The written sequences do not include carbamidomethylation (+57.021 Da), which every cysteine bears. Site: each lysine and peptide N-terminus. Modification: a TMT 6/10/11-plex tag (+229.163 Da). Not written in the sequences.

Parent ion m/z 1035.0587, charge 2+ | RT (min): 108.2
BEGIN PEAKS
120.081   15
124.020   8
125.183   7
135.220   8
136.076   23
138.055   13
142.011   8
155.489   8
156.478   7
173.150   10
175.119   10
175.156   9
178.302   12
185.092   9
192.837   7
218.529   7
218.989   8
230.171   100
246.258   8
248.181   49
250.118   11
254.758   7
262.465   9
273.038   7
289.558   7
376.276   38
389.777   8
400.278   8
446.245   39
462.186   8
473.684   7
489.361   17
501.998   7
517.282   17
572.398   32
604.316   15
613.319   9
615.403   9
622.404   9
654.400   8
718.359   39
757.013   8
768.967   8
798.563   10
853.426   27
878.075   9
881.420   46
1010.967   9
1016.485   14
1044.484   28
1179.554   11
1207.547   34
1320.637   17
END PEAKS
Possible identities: {"TDASNYYYLIM[Oxidation]LK": "high, 99%"}
Modified residues: oxidation on M11 | Bonds covered: 10 of 12 | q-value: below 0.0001 | From protein: Anillin (Anln, Q8K298) | Position in protein: 822-834 | Species: Mus musculus | Measured neutral mass: 2068.103 Da | Order not fixed by the main ion series: T1-D2, I10-M11
Labelled peaks: 376.276: y1 | 489.361: y2 | 446.245: b2 | 517.282: b3 | 604.316: b4 | 718.359: b5 | 881.420: b6 | 1044.484: b7 | 1207.547: b8 | 1320.637: b9 | 572.398: y3-CH4SO | 798.563: y5-CH4SO | 853.426: a6 | 1016.485: a7 | 1179.554: a8 | 136.076: immonium Y | 230.171: whole tag

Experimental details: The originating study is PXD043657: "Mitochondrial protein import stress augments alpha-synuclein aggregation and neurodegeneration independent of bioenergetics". organism=Mus musculus. The sample was digested using trypsin. Run on Orbitrap Fusion Lumos.